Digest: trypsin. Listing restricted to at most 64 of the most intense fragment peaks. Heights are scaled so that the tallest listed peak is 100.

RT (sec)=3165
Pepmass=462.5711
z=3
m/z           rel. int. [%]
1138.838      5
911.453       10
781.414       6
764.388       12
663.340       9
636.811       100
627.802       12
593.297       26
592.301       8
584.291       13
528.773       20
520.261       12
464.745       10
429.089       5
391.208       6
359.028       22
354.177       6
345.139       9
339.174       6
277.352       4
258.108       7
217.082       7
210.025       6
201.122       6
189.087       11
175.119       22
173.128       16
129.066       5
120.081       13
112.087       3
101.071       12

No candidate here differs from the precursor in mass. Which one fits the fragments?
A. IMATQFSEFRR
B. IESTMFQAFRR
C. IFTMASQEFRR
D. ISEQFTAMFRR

D.

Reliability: 99%
What each peak is:
636.811: y10 2+
593.297: y9 2+
175.119: y1
528.773: y8 2+
173.128: a2
120.081: immonium F
584.291: y9-H2O 2+
764.388: y6-NH3
627.802: y10-H2O 2+
101.071: immonium Q
520.261: y8-NH3 2+
189.087: SE-CO internal
464.745: y7 2+
911.453: y7-NH3
663.340: y5-NH3
345.139: SEQ internal
592.301: y4-NH3
217.082: SE internal
258.108: EQ internal
201.122: b2
781.414: y6
391.208: y6 2+
112.087: immonium R-NH3